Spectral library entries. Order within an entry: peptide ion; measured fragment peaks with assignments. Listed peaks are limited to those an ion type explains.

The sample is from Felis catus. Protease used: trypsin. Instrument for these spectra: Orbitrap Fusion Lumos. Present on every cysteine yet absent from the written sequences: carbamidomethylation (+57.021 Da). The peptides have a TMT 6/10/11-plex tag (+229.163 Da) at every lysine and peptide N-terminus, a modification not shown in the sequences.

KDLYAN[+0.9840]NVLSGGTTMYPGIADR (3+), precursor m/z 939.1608
175.12 21 [y1+]
230.08 4 [internal N[+0.9840]N]
230.17 9 [whole tag]
351.73 45 [b2++]
361.18 5 [y3+]
408.27 15 [b3++]
489.80 17 [b4++]
525.32 33 [b5++]
531.29 5 [y5+]
573.83 6 [b6-H2O++]
582.84 88 [b6++]
587.43 5 [b1+]
611.31 8 [y6-NH3+]
628.34 29 [y6+]
631.35 8 [b7-NH3++]
639.86 100 [b7++]
680.39 8 [b8-H2O++]
689.39 25 [b8++]
702.46 14 [b2+]
745.93 11 [b9++]
789.45 6 [b10++]
791.40 11 [y7+]
808.95 6 [b11-H2O++]
815.54 9 [b3+]
887.99 8 [b13-H2O++]
922.45 11 [y8+]
950.60 7 [a4+]
978.60 5 [b4+]
1023.49 13 [y9+]
1049.64 12 [b5+]
1164.67 9 [b6+]
1181.56 9 [y11+]
1238.58 18 [y12+]
1278.71 9 [b7+]
1325.61 43 [y13+]
1438.70 19 [y14+]
1651.80 8 [y16+]
Reliability: 0.98